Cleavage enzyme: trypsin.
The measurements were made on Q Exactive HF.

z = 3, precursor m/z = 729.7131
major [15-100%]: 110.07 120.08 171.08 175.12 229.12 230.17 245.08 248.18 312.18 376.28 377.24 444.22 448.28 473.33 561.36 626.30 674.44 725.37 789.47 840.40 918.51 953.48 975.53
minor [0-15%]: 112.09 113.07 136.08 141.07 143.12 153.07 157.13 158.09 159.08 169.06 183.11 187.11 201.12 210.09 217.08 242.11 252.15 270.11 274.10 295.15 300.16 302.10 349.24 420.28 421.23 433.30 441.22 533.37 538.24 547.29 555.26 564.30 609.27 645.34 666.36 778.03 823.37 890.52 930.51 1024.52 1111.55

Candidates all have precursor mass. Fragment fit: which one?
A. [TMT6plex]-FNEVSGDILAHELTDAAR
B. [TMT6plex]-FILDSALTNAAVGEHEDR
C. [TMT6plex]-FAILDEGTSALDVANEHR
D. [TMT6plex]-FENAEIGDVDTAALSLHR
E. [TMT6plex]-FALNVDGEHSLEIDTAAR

(C)
Matches among the b and y ions: 2 for A, 2 for B, 17 for C, 3 for D and 4 for E.

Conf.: 99%
Labelled peaks:
- 175.12: y(1) +R
- 312.18: y(2) +H
- 441.22: y(3) +E
- 555.26: y(4) +N
- 626.30: y(5) +A
- 725.37: y(6) +V
- 840.40: y(7) +D
- 953.48: y(8) +L
- 1024.52: y(9) +A
- 1111.55: y(10) +S
- 377.24: b(1) +[TMT6plex]-F
- 448.28: b(2) +A
- 561.36: b(3) +I
- 674.44: b(4) +L
- 789.47: b(5) +D
- 918.51: b(6) +E
- 975.53: b(7) +G
- 158.09: y(1)-NH3
- 295.15: y(2)-NH3
- 538.24: y(4)-NH3
- 609.27: y(5)-NH3
- 823.37: y(7)-NH3
- 349.24: a(1)
- 420.28: a(2)
- 533.37: a(3)
- 890.52: a(6)
- 141.07: int GT-H2O
- 159.08: int GT
- 201.12: int LD-CO
- 217.08: int DE-CO
- 229.12: int LD
- 245.08: int DE
- 300.16: int ALD
- 302.10: int DEG
- 110.07: immonium H
- 112.09: immonium R-NH3
- 120.08: immonium F
- 230.17: whole tag